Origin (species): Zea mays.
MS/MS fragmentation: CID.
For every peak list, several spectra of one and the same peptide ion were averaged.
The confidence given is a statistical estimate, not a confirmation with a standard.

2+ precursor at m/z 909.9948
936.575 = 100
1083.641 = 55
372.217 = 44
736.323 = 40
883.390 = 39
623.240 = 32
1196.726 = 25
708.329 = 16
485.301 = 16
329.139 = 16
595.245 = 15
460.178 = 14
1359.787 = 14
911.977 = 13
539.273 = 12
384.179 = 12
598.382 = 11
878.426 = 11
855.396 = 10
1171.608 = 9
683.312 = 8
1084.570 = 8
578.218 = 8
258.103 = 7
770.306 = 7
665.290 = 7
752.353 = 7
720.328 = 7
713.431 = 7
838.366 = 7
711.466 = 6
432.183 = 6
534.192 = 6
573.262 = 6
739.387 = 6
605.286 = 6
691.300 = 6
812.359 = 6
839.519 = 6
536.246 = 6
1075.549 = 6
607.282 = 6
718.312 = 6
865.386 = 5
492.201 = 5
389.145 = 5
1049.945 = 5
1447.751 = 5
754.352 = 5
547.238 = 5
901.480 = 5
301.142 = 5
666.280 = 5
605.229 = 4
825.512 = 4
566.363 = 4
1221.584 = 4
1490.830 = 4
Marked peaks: {"372.217": "y3 +PQK", "485.301": "y4 +L", "598.382": "y5 +L", "711.466": "y6 +I", "839.519": "y7 +Q", "936.575": "y8 +P", "1083.641": "y9 +F", "1196.726": "y10 +L", "1359.787": "y11 +Y", "1490.830": "y12 +M", "258.103": "b3 +AEG", "329.139": "b4 +A", "460.178": "b5 +M", "623.240": "b6 +Y", "736.323": "b7 +L", "883.390": "b8 +F", "1221.584": "b11 +PQI", "1447.751": "b13 +LL", "605.229": "b6-18", "718.312": "b7-18", "865.386": "b8-18", "301.142": "a4", "432.183": "a5", "595.245": "a6", "708.329": "a7", "855.396": "a8", "901.480": "p-17(2+)", "389.145": "EGAM internal"}
Assignment: AEGAMYLFPQILLPQK
Match confidence: confident
PTMs: none
Chemical formula: C86H135N19O22S
Theoretical neutral mass: 1817.9750 Da
Order taken from the database: A1-G3, P14-K16